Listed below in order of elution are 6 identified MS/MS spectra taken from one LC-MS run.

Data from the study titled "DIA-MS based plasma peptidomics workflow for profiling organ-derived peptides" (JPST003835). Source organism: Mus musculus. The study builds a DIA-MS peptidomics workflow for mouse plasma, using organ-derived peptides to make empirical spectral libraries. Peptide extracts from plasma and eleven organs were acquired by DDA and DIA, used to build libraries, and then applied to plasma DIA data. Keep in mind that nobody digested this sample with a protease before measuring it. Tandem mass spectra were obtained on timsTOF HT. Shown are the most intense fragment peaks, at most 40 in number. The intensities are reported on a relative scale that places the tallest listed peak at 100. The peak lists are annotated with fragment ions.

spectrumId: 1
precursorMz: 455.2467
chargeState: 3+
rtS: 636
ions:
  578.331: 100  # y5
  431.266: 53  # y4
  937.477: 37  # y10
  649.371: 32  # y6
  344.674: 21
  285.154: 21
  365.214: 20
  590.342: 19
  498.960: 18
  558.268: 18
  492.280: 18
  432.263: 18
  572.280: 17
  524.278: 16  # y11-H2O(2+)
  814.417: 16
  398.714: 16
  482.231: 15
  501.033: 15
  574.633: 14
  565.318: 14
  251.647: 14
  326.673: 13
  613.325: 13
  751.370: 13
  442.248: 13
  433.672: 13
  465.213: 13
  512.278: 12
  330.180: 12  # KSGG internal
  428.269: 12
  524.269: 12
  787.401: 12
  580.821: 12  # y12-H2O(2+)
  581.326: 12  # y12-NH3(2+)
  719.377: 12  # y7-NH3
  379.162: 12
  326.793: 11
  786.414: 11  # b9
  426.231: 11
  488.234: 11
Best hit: GQLKSGGSAFGQVK 90%

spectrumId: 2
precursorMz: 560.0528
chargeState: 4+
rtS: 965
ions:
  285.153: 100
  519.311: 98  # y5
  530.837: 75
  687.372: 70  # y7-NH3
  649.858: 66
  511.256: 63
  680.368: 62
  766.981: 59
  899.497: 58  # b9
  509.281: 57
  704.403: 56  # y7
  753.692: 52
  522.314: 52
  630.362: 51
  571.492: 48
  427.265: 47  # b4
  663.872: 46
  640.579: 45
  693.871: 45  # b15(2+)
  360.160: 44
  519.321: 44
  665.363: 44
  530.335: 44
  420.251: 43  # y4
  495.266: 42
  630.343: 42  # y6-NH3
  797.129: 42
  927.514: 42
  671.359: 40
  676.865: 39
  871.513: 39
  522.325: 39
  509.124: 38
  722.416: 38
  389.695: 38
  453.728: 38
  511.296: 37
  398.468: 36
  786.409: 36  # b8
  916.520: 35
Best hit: GQLKSSGQLKSGGSAFGQVKSSV 90%

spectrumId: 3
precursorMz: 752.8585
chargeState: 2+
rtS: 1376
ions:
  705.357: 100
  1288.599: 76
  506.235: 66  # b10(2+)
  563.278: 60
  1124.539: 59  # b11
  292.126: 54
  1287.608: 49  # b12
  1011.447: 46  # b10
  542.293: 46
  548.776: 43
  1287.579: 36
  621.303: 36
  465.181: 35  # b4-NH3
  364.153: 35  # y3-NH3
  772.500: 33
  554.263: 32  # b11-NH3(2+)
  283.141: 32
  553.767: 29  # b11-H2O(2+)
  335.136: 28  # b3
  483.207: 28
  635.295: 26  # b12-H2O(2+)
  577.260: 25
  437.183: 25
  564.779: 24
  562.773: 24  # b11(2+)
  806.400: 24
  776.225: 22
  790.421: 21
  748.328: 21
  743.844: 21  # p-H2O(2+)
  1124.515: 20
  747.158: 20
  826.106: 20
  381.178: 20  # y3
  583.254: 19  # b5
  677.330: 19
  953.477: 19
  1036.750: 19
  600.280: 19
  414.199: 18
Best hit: GNYFTKGGADLYQA 90%
Protein's organism: Mus musculus

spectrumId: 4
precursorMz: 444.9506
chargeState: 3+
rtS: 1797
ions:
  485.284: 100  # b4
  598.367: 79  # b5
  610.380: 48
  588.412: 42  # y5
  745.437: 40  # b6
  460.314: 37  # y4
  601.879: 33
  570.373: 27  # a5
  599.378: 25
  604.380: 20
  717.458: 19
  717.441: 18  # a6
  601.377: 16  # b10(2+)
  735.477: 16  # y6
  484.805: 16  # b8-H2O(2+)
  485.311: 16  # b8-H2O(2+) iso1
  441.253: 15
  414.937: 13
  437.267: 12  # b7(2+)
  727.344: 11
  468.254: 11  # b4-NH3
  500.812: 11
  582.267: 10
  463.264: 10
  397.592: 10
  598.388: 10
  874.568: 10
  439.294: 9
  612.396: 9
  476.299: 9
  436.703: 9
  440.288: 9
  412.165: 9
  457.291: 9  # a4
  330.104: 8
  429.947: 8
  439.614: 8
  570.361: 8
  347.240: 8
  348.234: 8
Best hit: TRLNLFKLSKL 99%
Protein's organism: Mus musculus

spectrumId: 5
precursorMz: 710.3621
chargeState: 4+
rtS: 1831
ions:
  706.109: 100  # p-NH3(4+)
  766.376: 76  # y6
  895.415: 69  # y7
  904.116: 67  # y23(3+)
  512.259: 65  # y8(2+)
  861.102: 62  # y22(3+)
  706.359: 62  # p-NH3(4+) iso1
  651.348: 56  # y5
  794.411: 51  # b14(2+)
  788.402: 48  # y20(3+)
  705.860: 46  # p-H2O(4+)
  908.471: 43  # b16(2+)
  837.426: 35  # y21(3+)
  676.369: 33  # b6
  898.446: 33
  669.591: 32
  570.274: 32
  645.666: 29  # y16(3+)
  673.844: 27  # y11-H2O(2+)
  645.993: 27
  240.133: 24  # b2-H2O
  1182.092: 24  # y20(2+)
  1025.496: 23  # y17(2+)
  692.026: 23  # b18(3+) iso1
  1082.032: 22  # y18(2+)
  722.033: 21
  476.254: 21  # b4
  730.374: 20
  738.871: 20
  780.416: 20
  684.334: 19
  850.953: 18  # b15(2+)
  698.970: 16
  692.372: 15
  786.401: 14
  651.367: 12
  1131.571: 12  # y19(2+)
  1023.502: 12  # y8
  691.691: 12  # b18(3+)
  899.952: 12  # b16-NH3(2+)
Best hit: KEAFTVIDQNRDGIIDKEDLRDTF 99%
Protein's organism: Mus musculus

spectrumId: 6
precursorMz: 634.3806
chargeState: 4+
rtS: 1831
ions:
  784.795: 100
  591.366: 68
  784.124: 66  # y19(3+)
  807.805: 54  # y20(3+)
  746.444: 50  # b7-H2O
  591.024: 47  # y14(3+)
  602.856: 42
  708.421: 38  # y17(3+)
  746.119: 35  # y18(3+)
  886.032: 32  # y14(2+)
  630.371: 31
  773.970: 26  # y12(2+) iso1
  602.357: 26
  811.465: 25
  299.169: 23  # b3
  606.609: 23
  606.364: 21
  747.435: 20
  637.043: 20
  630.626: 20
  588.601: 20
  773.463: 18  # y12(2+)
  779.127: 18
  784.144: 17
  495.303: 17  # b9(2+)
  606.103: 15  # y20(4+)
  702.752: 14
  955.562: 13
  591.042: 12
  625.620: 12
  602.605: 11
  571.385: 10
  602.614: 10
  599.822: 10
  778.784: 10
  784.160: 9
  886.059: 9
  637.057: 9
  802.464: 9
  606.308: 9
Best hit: LANLSKHPKFEEILTRLRLQK 90%
Protein's organism: Mus musculus